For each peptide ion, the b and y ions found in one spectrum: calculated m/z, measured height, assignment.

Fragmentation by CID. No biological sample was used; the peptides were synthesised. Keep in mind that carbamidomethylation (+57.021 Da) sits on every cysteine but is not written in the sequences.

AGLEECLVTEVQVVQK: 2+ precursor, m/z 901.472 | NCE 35
• 275.171	2 y2
• 371.193	2 b4
• 374.240	14 y3
• 473.308	11 y4
• 500.235	4 b5
• 601.367	24 y5
• 660.266	6 b6
• 700.435	24 y6
• 716.379	3 y12++
• 773.350	22 b7
• 780.901	9 y13++
• 829.478	24 y7
• 837.443	7 y14++
• 865.953	3 y15++
• 872.418	45 b8
• 930.525	100 y8
• 973.466	10 b9
• 1029.594	61 y9
• 1102.509	13 b10
• 1142.678	19 y10
• 1201.577	16 b11
• 1302.709	20 y11
• 1329.635	11 b12
• 1428.704	22 b13
• 1431.751	11 y12
• 1527.772	13 b14
• 1655.831	5 b15

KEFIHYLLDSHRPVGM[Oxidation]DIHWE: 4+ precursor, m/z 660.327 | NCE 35
• 219.124	2 b5+++
• 258.145	4 b2
• 328.182	7 b5++
• 334.140	17 y2
• 387.210	4 b9+++
• 405.213	4 b3
• 409.713	15 b6++
• 416.220	1 b10+++
• 419.201	1 y10+++
• 452.187	11 y7++
• 461.907	3 b11+++
• 464.887	4 y11+++
• 466.255	26 b7++
• 471.199	9 y3
• 493.898	16 y12+++
• 501.721	6 y8++
• 513.940	8 b12+++
• 518.297	9 b4
• 522.797	14 b8++
• 532.240	5 y13+++
• 546.291	2 b13+++
• 550.247	3 y9++
• 569.935	14 y14+++
• 579.314	3 b14+++
• 580.311	17 b9++
• 584.283	36 y4
• 607.630	10 y15+++
• 623.827	31 b10++
• 628.298	32 y10++
• 647.333	9 b16+++
• 655.356	1 b5
• 685.675	57 b17+++
• 692.356	5 b11++
• 696.828	12 y11++
• 699.310	3 y5
• 707.671	24 y17+++
• 723.370	26 b18+++
• 740.344	37 y12++
• 745.365	14 y18+++
• 769.056	52 b19+++
• 770.407	50 b12++
• 794.388	44 y19+++
• 797.857	57 y13++
• 818.420	9 b6
• 831.083	59 b20+++
• 837.402	100 y20+++
• 846.345	5 y6
• 854.399	68 y14++
• 868.468	23 b14++
• 903.367	4 y7
• 910.941	36 y15++
• 931.504	9 b7
• 970.496	1 b16++
• 992.473	18 y16++
• 1002.435	1 y8
• 1028.010	3 b17++
• 1044.588	4 b8
• 1061.002	4 y17++
• 1084.552	15 b18++
• 1099.488	3 y9
• 1159.615	4 b9

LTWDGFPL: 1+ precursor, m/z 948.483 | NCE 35
• 401.218	5 b3
• 433.245	3 y4
• 516.245	20 b4
• 573.267	3 b5
• 720.335	100 b6
• 734.351	8 y6
• 817.388	3 b7

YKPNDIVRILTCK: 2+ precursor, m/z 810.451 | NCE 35
• 292.166	3 b2
• 307.143	3 y2
• 408.191	5 y3
• 503.261	1 b4
• 521.275	2 y4
• 616.345	2 y10++
• 618.288	4 b5
• 634.359	2 y5
• 657.382	2 b11++
• 664.871	100 y11++
• 728.919	6 y12++
• 731.372	1 b6
• 737.398	4 b12++
• 790.460	8 y6
• 830.441	1 b7
• 889.529	4 y7
• 986.542	3 b8
• 1002.613	9 y8
• 1099.626	3 b9
• 1117.640	3 y9
• 1212.710	8 b10
• 1231.683	3 y10
• 1313.758	2 b11
• 1328.735	25 y11
• 1473.788	1 b12

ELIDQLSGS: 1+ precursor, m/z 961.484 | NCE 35
• 356.218	4 b3
• 471.245	6 b4
• 491.246	8 y5
• 599.304	26 b5
• 606.273	4 y6
• 712.388	75 b6
• 719.357	16 y7
• 799.420	60 b7
• 856.441	100 b8

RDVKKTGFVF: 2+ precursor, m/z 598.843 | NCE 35
• 265.155	1 y2
• 272.135	3 b2
• 371.204	2 b3
• 466.769	13 b8++
• 499.299	8 b4
• 516.303	100 b9++
• 570.292	1 y5
• 627.394	9 b5
• 698.387	3 y6
• 728.441	2 b6
• 785.463	2 b7
• 925.551	2 y8
• 932.531	3 b8

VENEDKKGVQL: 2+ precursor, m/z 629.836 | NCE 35
• 229.118	13 b2
• 260.160	7 y2
• 343.161	6 b3
• 359.229	6 y3
• 394.237	2 y7++
• 450.725	2 b8++
• 472.204	6 b4
• 500.259	4 b9++
• 515.780	100 y9++
• 544.345	10 y5
• 564.288	18 b10++
• 580.301	28 y10++
• 587.231	16 b5
• 672.440	33 y6
• 715.326	2 b6
• 787.467	20 y7
• 843.421	8 b7
• 900.442	6 b8
• 916.510	9 y8
• 999.511	30 b9
• 1030.553	17 y9

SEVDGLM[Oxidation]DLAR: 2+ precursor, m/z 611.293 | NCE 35
• 175.119	3 y1
• 217.082	32 b2
• 246.156	15 y2
• 311.155	4 y5++
• 316.150	18 b3
• 359.240	12 y3
• 367.697	6 y6++
• 396.208	2 y7++
• 431.177	19 b4
• 453.721	9 y8++
• 474.267	17 y4
• 488.199	4 b5
• 503.255	100 y9++
• 567.777	20 y10++
• 601.283	66 b6
• 621.302	48 y5
• 734.387	19 y6
• 748.318	11 b7
• 791.408	43 y7
• 863.345	5 b8
• 906.435	65 y8
• 976.429	14 b9
• 1005.503	34 y9
• 1047.466	10 b10

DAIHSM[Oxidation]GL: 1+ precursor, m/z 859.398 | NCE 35
• 336.159	3 y3
• 423.191	5 y4
• 437.214	50 b4
• 524.246	46 b5
• 560.250	100 y5
• 671.282	46 b6
• 673.334	26 y6
• 728.303	28 b7
• 744.371	24 y7